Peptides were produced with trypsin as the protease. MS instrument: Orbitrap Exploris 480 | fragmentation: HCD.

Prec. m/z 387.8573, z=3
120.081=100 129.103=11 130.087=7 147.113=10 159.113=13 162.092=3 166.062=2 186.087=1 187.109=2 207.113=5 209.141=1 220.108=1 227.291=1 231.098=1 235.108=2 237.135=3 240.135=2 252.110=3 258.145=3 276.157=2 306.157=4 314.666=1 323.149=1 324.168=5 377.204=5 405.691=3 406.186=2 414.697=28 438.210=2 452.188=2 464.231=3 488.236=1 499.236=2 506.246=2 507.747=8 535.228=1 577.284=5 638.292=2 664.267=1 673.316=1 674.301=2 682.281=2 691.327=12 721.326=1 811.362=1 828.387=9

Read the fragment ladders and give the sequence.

The neutral mass is 1160.550 Da for the 3+ precursor at m/z 387.8573.

y series read C-terminus first; origin at water plus a proton (19.018):
y1 147.113: +128.095 = K
y2 276.157: +129.044 = E
y3 377.204: +101.047 = T
y4 506.246: +129.042 = E
y5 577.284: +71.038 = A
y6 691.327: +114.043 = N
y7 828.387: +137.060 = H
From the final y ion to the full peptide (MH+): 333.17 = residues not identified by this step

That gives {333.17}HNAETEK; these steps do not settle the rest.

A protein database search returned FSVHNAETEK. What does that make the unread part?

FSV accounts for the 333.17 gap (calc. 333.169).
Whole peptide: calculated 1160.546 Da, measured 1160.550.

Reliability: 99%
Ions assigned: imm F at 120.08 | y1-H2O at 129.10 | y1-NH3 at 130.09 | y1 at 147.11 | internal SV-CO at 159.11 | internal NA at 186.09 | internal SV at 187.11 | a2 at 207.11 | internal VH-CO at 209.14 | internal ET at 231.10 | b2 at 235.11 | internal VH at 237.14 | internal HN at 252.11 | y2-H2O at 258.15 | y2 at 276.16 | internal SVH-H2O at 306.16 | internal HNA at 323.15 | internal SVH at 324.17 | y3 at 377.20 | y7-H2O^2 at 405.69 | y7-NH3^2 at 406.19 | y7^2 at 414.70 | internal SVHN at 438.21 | internal HNAE at 452.19 | y8^2 at 464.23 | y4-H2O at 488.24 | y9-NH3^2 at 499.24 | y4 at 506.25 | y9^2 at 507.75 | y5 at 577.28 | y6-H2O at 673.32 | y6-NH3 at 674.30 | y6 at 691.33 | y7-NH3 at 811.36 | y7 at 828.39